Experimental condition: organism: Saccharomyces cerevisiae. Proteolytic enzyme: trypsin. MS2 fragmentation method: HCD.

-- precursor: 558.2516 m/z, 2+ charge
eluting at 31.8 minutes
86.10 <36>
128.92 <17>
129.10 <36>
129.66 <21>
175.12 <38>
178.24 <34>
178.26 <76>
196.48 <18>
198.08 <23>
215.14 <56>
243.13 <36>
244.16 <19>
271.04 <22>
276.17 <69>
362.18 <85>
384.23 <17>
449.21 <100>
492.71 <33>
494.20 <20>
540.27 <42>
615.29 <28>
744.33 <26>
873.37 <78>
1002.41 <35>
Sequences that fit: {"IEEESHDTR": "99%"}
Modified residues: none | Molecular formula: C44H70N14O20 | Monoisotopic mass: 1114.4891 Da | Precursor mass error: -0.4 ppm | Share of listed intensity explained: 45% | Cleavages seen: 6 of 8 | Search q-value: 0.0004 | Precursor neutral mass: 1114.489 Da | Order taken from the database: S5-D7
Marked peaks: 86.10 immonium L/I | 175.12 y1 | 215.14 a2 | 243.13 b2 | 276.17 y2 | 492.71 y8-18^2+ | 615.29 y5 | 744.33 y6 | 873.37 y7 | 1002.41 y8